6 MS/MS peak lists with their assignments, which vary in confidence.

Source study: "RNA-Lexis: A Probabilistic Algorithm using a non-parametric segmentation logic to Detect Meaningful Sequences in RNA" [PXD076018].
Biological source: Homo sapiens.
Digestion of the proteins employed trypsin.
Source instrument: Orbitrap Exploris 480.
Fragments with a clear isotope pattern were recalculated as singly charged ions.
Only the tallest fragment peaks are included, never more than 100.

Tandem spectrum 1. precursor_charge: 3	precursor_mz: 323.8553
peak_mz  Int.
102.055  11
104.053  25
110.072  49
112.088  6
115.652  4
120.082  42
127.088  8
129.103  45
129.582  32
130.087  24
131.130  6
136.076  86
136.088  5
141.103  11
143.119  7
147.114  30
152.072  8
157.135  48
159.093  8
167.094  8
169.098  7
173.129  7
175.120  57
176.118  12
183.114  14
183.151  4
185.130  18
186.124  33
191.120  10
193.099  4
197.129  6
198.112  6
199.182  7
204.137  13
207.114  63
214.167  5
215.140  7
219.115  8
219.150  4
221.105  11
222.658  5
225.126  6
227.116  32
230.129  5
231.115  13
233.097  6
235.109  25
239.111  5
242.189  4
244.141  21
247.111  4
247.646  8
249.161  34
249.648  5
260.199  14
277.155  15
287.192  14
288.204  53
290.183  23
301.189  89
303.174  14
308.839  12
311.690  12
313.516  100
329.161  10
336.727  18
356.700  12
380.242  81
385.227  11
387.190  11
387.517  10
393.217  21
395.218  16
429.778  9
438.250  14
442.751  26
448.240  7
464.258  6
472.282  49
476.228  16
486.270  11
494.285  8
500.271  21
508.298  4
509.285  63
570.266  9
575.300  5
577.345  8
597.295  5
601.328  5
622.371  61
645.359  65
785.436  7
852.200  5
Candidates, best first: {"LAYIAH[Carbamidomethyl]PK": "20%", "LAYIAHPK[Carbamidomethyl]": "15%", "something else": "65%"}
The site of the modification is ambiguous.
Peak annotations (first sequence):
- 110.072: imm H
- 129.103: y1-18
- 130.087: y1-17
- 136.076: imm Y
- 147.114: y1
- 157.135: a2
- 185.130: b2
- 303.174: y5-17(2+)
- 311.690: y5(2+)
- 393.217: y6(2+)
- 438.250: y3
- 509.285: y4
- 622.371: y5
- 785.436: y6

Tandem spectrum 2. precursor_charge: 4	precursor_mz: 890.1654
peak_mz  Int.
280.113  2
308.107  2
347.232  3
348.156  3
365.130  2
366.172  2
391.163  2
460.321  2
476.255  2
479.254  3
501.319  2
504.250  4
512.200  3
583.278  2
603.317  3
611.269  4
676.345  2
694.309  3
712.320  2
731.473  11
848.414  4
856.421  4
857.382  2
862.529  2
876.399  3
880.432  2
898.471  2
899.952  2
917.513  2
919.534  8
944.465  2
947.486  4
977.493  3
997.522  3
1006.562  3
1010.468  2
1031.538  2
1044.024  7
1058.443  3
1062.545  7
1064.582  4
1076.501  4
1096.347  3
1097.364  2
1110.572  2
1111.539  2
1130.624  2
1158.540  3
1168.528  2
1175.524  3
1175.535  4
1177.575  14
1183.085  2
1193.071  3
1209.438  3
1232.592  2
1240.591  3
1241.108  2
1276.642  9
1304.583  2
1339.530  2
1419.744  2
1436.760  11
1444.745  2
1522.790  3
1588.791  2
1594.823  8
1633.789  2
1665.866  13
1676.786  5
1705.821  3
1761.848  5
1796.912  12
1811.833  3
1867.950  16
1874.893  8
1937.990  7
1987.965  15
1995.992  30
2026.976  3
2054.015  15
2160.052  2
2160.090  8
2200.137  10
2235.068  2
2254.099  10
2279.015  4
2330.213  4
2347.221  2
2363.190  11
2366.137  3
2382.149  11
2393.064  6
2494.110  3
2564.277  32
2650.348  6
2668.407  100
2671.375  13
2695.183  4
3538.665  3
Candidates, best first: {"C[Carbamidomethyl]FGFVTYSNVEEADAAMAASPHAVDGN[Deamidated]TVELKR": "65%", "C[Carbamidomethyl]FGFVTYSNVEEADAAMAASPHAVDGNTVELKR at M+1": "5%", "something else": "30%"}
Either deamidation, or the instrument picked a heavier isotope.
Peak annotations (first sequence):
- 280.113: a2
- 308.107: b2
- 365.130: b3
- 512.200: b4
- 583.278: a5
- 611.269: b5
- 694.309: b6-18
- 712.320: b6
- 917.513: y8
- 1058.443: b9-18
- 1175.524: b10
- 1232.592: y24-18(2+)
- 1304.583: b11
- 1419.744: y13-17
- 1436.760: y13
- 1594.823: y15
- 1665.866: y16
- 1796.912: y17
- 1867.950: y18
- 2054.015: y20
- 2254.099: y22

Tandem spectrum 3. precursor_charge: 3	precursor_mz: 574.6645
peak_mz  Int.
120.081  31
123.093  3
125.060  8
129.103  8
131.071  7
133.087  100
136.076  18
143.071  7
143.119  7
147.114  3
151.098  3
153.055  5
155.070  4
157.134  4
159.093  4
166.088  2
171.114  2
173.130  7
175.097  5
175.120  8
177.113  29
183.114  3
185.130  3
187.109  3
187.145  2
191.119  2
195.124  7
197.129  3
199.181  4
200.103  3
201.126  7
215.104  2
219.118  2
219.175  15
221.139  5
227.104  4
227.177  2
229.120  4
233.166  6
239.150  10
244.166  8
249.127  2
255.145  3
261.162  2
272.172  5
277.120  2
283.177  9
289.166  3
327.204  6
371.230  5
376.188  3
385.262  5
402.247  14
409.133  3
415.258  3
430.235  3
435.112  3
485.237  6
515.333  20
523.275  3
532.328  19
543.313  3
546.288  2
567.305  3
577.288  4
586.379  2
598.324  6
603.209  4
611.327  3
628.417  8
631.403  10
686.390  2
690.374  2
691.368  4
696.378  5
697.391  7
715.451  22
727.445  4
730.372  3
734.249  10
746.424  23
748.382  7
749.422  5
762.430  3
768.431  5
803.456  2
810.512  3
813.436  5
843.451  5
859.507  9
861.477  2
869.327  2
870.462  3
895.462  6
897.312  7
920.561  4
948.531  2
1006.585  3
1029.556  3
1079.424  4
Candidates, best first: {"[Carbamidomethyl]-INEAIVAVQAIIADPK": "40%", "something else": "60%"}
Peak annotations:
- 129.103: y1-18
- 143.119: a1
- 147.114: y1
- 171.114: b1
- 244.166: y2
- 430.235: y4
- 485.237: b4
- 543.313: y5
- 598.324: b5
- 697.391: b6
- 727.445: y7
- 768.431: b7

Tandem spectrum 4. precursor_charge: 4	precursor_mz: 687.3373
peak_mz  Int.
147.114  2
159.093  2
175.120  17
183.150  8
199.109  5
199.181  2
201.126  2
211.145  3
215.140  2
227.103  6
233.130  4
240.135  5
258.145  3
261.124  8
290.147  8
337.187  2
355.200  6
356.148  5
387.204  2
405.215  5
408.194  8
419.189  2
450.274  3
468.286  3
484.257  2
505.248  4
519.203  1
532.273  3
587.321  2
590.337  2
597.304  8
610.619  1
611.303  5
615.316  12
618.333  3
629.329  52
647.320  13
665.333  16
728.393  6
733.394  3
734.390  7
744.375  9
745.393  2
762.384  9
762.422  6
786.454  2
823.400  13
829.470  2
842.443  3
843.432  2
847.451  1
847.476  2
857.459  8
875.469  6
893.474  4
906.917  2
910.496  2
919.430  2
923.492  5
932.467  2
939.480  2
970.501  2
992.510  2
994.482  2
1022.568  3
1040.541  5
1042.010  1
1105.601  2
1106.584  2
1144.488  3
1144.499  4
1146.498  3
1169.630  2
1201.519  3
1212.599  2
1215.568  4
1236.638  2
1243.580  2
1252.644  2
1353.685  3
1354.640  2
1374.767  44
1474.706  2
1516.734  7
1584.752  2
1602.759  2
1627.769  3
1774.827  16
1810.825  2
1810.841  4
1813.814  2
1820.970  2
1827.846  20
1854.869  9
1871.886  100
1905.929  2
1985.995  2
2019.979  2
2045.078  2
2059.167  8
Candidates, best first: no confident match

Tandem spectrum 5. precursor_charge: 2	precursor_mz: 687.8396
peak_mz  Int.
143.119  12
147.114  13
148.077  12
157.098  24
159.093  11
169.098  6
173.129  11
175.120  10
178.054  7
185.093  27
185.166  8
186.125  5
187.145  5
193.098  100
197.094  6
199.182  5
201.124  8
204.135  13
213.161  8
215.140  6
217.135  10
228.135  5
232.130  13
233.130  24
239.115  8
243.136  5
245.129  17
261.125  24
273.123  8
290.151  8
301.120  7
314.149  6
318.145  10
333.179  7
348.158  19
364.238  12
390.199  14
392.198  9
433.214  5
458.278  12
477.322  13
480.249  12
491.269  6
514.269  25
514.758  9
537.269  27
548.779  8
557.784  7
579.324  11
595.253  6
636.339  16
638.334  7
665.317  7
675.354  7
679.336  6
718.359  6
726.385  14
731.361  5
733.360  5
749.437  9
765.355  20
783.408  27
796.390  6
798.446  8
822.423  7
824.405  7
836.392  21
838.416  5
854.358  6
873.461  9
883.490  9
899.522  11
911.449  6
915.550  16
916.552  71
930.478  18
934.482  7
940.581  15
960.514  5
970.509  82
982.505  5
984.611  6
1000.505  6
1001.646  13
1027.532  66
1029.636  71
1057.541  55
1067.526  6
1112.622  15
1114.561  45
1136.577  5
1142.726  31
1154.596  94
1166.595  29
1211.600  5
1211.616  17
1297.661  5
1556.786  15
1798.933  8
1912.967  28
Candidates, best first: {"YPSPFFVFGEK[Carbamidomethyl]": "65%", "YPSPFFVFGE[Carbamidomethyl]K": "10%", "something else": "25%"}
The site of the modification is ambiguous.
Peak annotations (first sequence):
- 186.125: y1-18
- 204.135: y1
- 233.130: a2
- 261.125: b2
- 333.179: y2
- 348.158: b3
- 390.199: y3
- 392.198: int PFF
- 491.269: int PFFV
- 514.269: y8(2+)
- 537.269: y4
- 548.779: y9-18(2+)
- 557.784: y9(2+)
- 636.339: y5
- 638.334: int PFFVF
- 675.354: int PSPFFV
- 679.336: precursor-17(2+)
- 783.408: y6
- 838.416: b7
- 930.478: y7
- 1027.532: y8
- 1114.561: y9
- 1211.616: y10

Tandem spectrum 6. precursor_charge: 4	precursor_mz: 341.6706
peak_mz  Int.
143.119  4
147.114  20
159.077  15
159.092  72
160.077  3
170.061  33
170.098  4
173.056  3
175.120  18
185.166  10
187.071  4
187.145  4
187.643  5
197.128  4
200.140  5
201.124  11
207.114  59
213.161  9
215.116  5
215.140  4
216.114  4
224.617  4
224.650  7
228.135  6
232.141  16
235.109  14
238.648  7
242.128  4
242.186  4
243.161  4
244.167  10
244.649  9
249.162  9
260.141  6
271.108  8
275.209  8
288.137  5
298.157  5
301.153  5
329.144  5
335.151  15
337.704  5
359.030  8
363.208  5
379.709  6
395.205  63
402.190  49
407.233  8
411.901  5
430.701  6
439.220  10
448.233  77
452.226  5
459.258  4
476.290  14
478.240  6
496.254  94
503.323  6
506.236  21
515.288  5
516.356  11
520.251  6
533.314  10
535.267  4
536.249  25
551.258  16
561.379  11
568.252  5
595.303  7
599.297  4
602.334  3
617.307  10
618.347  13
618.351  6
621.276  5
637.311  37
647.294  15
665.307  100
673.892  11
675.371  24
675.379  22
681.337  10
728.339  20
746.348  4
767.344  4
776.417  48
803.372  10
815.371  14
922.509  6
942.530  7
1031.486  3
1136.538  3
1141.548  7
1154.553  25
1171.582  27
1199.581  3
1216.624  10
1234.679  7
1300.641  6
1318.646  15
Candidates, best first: {"TVAMHEVFLC[Carbamidomethyl]R at M+1": "40%", "something else": "60%"}
Peak annotations:
- 175.120: y1
- 201.124: b2
- 244.167: a3
- 298.157: y4(2+)
- 335.151: y2
- 448.233: y3
- 595.303: y4